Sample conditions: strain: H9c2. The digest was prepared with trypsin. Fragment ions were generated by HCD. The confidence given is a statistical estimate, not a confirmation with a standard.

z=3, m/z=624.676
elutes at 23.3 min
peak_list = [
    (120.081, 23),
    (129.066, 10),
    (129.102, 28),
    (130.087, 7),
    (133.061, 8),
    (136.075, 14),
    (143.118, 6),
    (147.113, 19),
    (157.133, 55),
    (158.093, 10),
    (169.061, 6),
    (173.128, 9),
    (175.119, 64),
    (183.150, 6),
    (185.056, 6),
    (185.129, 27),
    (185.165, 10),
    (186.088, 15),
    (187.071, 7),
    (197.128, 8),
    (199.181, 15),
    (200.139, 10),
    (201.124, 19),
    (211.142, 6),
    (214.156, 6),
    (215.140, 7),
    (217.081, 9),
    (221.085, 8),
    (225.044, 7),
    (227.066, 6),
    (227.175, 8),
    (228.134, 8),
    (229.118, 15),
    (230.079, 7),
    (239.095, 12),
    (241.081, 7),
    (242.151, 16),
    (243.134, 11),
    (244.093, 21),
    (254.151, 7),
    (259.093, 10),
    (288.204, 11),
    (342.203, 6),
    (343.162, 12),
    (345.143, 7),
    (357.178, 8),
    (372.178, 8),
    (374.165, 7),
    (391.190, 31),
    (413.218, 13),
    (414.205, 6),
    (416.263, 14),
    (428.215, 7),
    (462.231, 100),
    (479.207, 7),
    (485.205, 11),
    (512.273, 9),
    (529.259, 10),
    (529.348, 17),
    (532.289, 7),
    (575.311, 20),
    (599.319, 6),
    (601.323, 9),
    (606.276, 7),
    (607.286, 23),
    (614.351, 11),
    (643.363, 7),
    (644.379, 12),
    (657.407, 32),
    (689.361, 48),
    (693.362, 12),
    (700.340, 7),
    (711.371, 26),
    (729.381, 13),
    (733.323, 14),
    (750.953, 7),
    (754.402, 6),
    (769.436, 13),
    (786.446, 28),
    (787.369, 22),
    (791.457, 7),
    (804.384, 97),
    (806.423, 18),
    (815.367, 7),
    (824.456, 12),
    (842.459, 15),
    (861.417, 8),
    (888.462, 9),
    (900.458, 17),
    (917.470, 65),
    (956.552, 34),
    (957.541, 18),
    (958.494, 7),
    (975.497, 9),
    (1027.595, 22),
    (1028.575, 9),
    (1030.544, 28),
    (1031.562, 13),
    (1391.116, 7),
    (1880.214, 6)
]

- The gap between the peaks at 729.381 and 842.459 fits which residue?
  A difference of 113.078 is observed; it matches leucine or isoleucine (L/I), residue mass 113.084.

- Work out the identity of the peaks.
  175.119 y1+ +R, 391.190 y3+ +SE, 462.231 y4+ +A, 575.311 y5+ +I, 689.361 y6+ +N, 804.384 y7+ +D, 917.470 y8+ +I, 1030.544 y9+ +L, 185.129 b2+ +AL, 428.215 b4+ +QD, 529.259 b5+ +T, 729.381 b7+ +LS, 842.459 b8+ +L, 158.093 y1-NH3+, 374.165 y3-NH3+, 787.369 y7-NH3+, 900.458 y8-NH3+, 711.371 b7-H2O+, 824.456 b8-H2O+, 157.133 a2+, 173.128 internal-LS-CO, 197.128 internal-TL-H2O, 199.181 internal-LL-CO, 200.139 internal-NI-CO, 201.124 internal-LS, 214.156 internal-LQ-CO, 215.140 internal-TL, 217.081 internal-DT, 227.175 internal-LL, 228.134 internal-NI, 229.118 internal-ID, 230.079 internal-DN, 242.151 internal-LQ, 244.093 internal-QD, 342.203 internal-LID, 343.162 internal-IDN, 345.143 internal-QDT, 357.178 internal-LQD

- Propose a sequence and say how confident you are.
  ALQDTLSLLIDNIASER
Confidence in the match: 0.99
Other candidates: none
Probably mixed in: EELMMVLAGLEQLQIR, charge 3, m/z 625.00; its peaks: 259.093 b2+, 288.204 y2+, 372.178 b3+, 416.263 y3+, 529.348 y4+, 657.407 y5+, 733.323 b6+, 786.446 y6+, 956.552 y8+, 1027.595 y9+